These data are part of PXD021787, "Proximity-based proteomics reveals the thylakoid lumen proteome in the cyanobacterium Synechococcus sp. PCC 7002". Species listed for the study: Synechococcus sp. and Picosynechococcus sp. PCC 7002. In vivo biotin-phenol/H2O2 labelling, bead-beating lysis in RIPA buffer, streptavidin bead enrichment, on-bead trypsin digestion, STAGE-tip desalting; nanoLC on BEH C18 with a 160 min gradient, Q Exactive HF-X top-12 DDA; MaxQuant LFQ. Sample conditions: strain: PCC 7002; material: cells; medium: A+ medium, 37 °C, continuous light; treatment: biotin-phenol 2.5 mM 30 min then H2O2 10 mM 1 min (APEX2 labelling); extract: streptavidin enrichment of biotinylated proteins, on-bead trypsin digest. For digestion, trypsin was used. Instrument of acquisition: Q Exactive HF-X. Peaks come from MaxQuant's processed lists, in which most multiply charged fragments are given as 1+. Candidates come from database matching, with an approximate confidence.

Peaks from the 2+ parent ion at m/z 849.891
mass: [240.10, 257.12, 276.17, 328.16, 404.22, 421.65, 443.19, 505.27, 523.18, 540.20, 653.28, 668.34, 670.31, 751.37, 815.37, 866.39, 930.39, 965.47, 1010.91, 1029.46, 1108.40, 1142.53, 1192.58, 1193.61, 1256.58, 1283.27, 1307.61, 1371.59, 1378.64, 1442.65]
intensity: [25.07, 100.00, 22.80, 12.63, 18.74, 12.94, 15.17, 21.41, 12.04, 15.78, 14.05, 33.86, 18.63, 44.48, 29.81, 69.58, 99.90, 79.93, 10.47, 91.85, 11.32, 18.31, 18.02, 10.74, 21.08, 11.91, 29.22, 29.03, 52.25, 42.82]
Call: NAAADNLVDM(ox)YTQTR
Certainty: almost certain, 99%
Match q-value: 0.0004; Order not fixed by the main ion series: N1-A3, T14-R15
What each peak is: b3-NH3 240.10 | b3 257.12 | y2 276.17 | b4 328.16 | y3 404.22 | b5 443.19 | y4 505.27 | b6-NH3 540.20 | b7-NH3 653.28 | y5 668.34 | b7 670.31 | b8-H2O 751.37 | y6 815.37 | b9-H2O 866.39 | y7 930.39 | y8-CH4SO 965.47 | y8 1029.46 | y9 1142.53 | y10 1256.58 | y12 1442.65